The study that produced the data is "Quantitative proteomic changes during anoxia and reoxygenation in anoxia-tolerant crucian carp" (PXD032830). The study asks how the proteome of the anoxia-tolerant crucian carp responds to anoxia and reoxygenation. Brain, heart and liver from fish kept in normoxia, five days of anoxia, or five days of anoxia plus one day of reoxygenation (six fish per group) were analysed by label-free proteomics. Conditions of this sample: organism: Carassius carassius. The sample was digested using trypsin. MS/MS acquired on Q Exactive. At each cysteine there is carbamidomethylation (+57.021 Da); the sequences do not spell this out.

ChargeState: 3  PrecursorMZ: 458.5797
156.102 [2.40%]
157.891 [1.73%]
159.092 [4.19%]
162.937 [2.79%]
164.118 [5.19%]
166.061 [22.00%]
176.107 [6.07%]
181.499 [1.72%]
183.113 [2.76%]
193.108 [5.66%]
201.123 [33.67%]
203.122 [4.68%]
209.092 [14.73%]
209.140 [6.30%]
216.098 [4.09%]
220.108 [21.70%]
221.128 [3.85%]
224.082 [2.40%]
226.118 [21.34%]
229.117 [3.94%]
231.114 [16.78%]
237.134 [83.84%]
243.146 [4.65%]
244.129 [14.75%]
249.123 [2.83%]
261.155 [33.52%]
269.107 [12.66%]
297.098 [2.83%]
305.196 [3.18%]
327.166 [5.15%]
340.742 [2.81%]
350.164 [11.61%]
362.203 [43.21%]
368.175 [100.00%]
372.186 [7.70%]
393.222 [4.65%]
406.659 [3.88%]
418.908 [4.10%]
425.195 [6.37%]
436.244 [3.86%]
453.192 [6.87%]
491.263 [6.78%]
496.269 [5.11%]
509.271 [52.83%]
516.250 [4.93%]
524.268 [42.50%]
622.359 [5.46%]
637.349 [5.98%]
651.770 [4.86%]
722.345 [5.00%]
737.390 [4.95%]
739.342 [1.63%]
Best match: VHMVGIDIFTNK
Certainty: high
Formula: C62H100N16O17S
Theoretical neutral mass: 1372.7173 Da
Precursor mass error: -0.0 ppm
Share of listed intensity explained: 74%
Precursor neutral mass: 1372.717 Da
Peaks accounted for: 201.12 is int(ID-CO), 203.12 is int(MV-CO), 209.14 is a2, 216.10 is int(TN), 221.13 is int(FT-CO), 229.12 is int(ID), 231.11 is int(MV), 237.13 is b2, 243.15 is y2-H2O, 244.13 is y2-NH3, 249.12 is int(FT), 261.16 is y2, 269.11 is int(HM), 350.16 is b3-H2O, 362.20 is y3, 368.18 is b3, 425.20 is int(HMVG), 491.26 is y4-H2O, 496.27 is a5, 509.27 is y4, 524.27 is b5, 622.36 is y5, 637.35 is b6, 737.39 is y6